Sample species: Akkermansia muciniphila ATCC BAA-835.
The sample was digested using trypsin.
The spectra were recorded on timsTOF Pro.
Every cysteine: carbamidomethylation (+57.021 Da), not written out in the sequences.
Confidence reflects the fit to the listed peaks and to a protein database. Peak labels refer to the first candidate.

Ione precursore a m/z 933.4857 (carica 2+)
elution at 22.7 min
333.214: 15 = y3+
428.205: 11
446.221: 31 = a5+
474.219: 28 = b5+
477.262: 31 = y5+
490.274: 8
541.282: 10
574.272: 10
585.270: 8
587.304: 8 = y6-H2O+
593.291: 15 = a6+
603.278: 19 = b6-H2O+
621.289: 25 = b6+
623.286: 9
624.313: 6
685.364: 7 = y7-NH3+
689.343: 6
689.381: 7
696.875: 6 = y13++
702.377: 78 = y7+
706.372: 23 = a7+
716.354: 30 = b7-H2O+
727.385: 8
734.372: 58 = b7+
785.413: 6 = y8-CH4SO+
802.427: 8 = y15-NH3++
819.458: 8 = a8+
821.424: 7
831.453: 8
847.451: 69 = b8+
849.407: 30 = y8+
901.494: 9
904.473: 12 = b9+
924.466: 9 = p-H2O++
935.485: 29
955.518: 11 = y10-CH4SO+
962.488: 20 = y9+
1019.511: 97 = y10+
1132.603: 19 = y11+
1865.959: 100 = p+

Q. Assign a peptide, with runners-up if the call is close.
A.
* GTSDIFLLGIM(ox)PQGSSVK	0.99